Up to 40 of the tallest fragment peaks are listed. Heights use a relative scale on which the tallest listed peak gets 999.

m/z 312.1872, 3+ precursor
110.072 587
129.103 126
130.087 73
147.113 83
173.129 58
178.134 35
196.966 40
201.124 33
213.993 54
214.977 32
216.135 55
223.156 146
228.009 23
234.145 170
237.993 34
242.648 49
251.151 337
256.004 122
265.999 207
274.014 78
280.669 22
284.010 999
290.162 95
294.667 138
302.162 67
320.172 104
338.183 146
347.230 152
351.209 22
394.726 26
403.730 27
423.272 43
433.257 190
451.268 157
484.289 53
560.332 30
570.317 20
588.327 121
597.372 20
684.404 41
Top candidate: HLSIHISK (99%)
Intensity explained: 62% | Source protein: PITH domain-containing protein 1 (PITHD1, Q9GZP4) | Species: Homo sapiens | Order not shown by the fragments: H1-L2
Ion assignments:
mz,ion
147.113,y(1)+
234.145,y(2)+
347.230,y(3)+
484.289,y(4)+
242.648,y(4)++
597.372,y(5)+
684.404,y(6)+
251.151,b(2)+
338.183,b(3)+
451.268,b(4)+
588.327,b(5)+
294.667,b(5)++
351.209,b(6)++
394.726,b(7)++
129.103,y(1)-H2O+
130.087,y(1)-NH3+
216.135,y(2)-H2O+
320.172,b(3)-H2O+
433.257,b(4)-H2O+
570.317,b(5)-H2O+
223.156,a(2)+
423.272,a(4)+
560.332,a(5)+
173.129,int LS-CO
201.124,int LS
110.072,immonium H

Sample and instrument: Sampled organism(s): Homo sapiens. The method of fragmentation was HCD.